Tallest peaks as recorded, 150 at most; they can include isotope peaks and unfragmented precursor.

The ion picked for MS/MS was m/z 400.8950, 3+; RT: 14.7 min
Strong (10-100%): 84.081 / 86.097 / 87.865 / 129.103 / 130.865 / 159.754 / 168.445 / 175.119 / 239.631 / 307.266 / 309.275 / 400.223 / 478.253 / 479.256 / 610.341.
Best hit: SRPHIANHLR
Confidence: 90%
Formula: C51H85N21O13 | Monoisotopic mass: 1199.6636 Da | Precursor mass error: -0.3 ppm | Explained intensity: 46% | Protein: Site-specific DNA-binding protein (BATR1942_18560, A0ABN3ZFH8) | Species: Bacillus atrophaeus | Measured neutral mass: 1199.663 Da | Residues whose order the peaks leave open: S1-H4, A6-L9
Interpreted peaks:
immonium L/I: 86.097
b4: 478.253
b4++: 239.631
y5: 610.341
y1: 175.119
b4 M+1: 479.256

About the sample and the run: This sample is of Bacillus atrophaeus ATCC 9372 origin. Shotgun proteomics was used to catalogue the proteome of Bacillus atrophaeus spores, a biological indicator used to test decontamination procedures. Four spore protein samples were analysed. Sample details: strain: ATCC 9372; material: spores; extract: SDS-PAGE single band, trypsin digest. The proteins had been digested by trypsin. Instrument: Q Exactive HF.